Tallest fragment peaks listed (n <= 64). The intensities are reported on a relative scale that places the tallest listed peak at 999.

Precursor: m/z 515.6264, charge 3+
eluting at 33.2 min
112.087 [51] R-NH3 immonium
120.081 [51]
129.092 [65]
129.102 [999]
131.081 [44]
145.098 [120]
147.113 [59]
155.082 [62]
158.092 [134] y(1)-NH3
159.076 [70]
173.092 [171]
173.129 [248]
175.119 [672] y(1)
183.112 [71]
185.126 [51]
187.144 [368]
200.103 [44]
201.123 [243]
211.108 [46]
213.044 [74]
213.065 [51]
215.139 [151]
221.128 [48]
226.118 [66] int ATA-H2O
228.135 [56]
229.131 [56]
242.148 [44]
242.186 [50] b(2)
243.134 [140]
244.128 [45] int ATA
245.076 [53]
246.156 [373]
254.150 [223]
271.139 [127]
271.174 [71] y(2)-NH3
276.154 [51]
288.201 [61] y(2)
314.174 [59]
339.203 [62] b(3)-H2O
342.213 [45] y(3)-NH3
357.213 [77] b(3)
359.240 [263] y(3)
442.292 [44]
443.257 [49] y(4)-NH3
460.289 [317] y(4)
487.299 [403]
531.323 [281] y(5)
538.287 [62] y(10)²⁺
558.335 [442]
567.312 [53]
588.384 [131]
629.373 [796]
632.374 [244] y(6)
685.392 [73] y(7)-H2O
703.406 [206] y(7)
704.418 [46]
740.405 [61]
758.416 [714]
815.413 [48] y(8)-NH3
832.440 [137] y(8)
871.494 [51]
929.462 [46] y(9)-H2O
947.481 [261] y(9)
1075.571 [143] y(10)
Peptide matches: {"KLDIKDEATATAIR": "99%"}
Modifications: none
Error: +0.3 ppm
Bond coverage: 12 of 13
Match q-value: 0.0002
Protein match: DNA topoisomerase 1 (topA, A0A1I7N176)
Measured neutral mass: 1543.857 Da

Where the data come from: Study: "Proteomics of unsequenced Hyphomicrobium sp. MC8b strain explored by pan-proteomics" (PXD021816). Origin (species): Hyphomicrobium sp. MC8b. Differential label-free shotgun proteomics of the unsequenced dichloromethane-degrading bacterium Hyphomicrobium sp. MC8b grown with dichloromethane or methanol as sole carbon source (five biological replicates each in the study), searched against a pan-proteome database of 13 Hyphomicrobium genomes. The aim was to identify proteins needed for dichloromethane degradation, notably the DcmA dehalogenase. Sample details: strain: MC8b; material: cells; medium: mineral minimal medium; time: exponential phase; genome: PRJEB40967. The peptides result from digestion with trypsin. Data were collected on Q Exactive HF.